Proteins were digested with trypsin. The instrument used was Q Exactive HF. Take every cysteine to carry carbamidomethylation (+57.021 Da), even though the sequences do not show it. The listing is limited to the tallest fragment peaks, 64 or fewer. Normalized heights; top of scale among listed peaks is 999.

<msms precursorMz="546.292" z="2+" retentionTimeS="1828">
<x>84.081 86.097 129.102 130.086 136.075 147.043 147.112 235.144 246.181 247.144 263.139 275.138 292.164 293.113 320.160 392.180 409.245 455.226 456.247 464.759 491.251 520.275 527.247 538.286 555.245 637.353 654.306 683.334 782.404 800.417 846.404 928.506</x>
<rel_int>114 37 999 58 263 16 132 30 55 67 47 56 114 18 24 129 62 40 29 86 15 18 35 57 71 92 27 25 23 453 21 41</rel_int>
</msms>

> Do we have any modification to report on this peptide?
No, there is none to report.

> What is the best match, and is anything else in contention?
YKYVEYVK (99%)

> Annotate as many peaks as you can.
{"129.102": "y1-H2O", "800.417": "y6", "136.075": "immonium Y", "147.112": "y1", "392.180": "internal YVE", "84.081": "immonium K-NH3", "292.164": "b2", "637.353": "y5", "464.759": "y7^2+", "555.245": "internal YVEY", "409.245": "y3", "130.086": "y1-NH3", "538.286": "y4", "275.138": "b2-NH3", "246.181": "y2", "263.139": "internal YV", "928.506": "y7", "455.226": "b3", "235.144": "internal YV-CO", "456.247": "y7-NH3^2+", "683.334": "b5", "782.404": "y6-H2O", "846.404": "b6", "520.275": "y4-H2O", "293.113": "internal EY", "491.251": "internal VEYV"}

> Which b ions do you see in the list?
b2, b3, b5 and b6.

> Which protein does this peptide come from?
Uncharacterized protein (100118531, A0A7M6UVR8), residues 333 to 340; it is shared, with other genes numbering 1.